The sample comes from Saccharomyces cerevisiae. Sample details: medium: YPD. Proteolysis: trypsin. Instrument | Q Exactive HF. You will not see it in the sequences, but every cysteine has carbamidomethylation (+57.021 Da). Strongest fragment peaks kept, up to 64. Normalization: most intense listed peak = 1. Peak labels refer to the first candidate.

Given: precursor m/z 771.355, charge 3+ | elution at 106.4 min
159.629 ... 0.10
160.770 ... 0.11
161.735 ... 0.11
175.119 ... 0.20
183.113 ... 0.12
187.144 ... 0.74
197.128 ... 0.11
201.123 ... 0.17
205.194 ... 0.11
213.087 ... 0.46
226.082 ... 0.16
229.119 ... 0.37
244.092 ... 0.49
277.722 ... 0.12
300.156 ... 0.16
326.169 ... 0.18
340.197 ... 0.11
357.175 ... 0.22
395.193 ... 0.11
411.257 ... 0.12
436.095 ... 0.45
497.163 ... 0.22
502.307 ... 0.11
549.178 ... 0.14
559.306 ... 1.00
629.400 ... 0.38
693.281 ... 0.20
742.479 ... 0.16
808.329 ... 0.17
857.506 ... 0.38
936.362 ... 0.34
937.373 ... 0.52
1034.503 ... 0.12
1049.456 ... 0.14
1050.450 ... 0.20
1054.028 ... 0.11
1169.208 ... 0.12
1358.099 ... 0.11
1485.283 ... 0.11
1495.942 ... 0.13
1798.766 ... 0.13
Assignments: 175.119 y1, 436.095 b3, 549.178 b4, 629.400 y5, 742.479 y6, 857.506 y7
Shortlist:
1) CCDLASQESEFQDIIEVIR (90%)
PTMs: only the fixed ones
Formula: C96H154N26O36S2
Bond coverage: 6 of 18
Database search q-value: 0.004
Protein match: Aspartokinase (HOM3, P10869)
Location: 72-90
Organism: Saccharomyces cerevisiae
Observed mass: 2311.043 Da
Order taken from the database: C1-D3, A5-Q12, I15-I18